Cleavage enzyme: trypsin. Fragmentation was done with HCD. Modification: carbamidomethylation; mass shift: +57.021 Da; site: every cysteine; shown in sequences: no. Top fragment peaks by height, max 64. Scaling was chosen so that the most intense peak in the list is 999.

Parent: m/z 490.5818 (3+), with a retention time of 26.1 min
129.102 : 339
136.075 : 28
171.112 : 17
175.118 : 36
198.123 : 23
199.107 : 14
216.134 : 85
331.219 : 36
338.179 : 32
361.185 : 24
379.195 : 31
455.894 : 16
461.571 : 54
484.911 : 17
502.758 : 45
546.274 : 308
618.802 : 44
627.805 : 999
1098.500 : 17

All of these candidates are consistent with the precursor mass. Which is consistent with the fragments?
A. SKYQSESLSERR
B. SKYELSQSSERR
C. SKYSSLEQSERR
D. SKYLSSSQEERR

C (SKYSSLEQSERR). Number of matched b and y ions: 6 for A, 6 for B, 8 for C and 6 for D.

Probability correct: 0.99
Assigned peaks: 136.075: Y immonium; 175.118: y1+; 198.123: b2-H2O+; 199.107: b2-NH3+; 216.134: b2+; 331.219: y2+; 338.179: y5++; 361.185: b3-H2O+; 379.195: b3+; 461.571: y11+++; 502.758: y8++; 546.274: y9++; 618.802: y10-H2O++; 627.805: y10++